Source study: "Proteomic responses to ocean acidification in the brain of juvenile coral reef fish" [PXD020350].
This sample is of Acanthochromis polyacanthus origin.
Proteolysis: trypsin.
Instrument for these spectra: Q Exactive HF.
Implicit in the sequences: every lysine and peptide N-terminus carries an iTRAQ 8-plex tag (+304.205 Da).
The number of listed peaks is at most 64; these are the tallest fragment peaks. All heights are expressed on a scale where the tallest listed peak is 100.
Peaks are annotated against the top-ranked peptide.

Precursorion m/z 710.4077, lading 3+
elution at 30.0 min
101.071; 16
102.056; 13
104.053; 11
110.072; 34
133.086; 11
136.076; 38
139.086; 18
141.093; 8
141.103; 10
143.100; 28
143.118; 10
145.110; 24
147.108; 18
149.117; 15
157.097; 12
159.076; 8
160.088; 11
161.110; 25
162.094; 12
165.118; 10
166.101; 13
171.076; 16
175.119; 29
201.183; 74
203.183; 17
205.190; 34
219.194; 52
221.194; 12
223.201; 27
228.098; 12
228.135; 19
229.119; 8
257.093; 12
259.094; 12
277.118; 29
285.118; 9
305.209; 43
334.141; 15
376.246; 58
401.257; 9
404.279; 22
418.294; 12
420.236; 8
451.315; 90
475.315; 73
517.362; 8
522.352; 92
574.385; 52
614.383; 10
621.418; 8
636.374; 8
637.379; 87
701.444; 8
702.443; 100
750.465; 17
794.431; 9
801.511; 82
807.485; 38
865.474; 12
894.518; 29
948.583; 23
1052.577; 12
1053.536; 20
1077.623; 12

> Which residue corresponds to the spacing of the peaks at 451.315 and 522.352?
The distance between the peaks is 71.037, which fits the residue mass of alanine (A), 71.037.

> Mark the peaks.
y1 +K 451.315
y2 +A 522.352
y3 +D 637.379
y4 +I 750.465
y5 +G 807.485
y6 +S 894.518
y8 +GT 1052.577
b1 +A 376.246
b2 +V 475.315
b3 +V 574.385
b4 +Q 702.443
b5 +V 801.511
b6 +F 948.583
b7 +E 1077.623
internal GT 159.076
internal VQ 228.135
internal ID 229.119
internal FE 277.118
internal FEG 334.141
immonium Q 101.071
immonium E 102.056
whole tag 305.209

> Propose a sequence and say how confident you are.
1. AVVQVFEGTSGIDAK 0.99

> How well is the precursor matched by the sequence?
Theoretical m/z = 710.4069, thus error = +1.1 ppm.

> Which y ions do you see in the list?
y1, y2, y3, y4, y5, y6 and y8.

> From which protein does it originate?
Vacuolar proton pump subunit B (A0A3Q1FJP8), residues 85 to 99 (not unique: other genes encoding it, 2).

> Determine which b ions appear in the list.
b1, b2, b3, b4, b5, b6 and b7.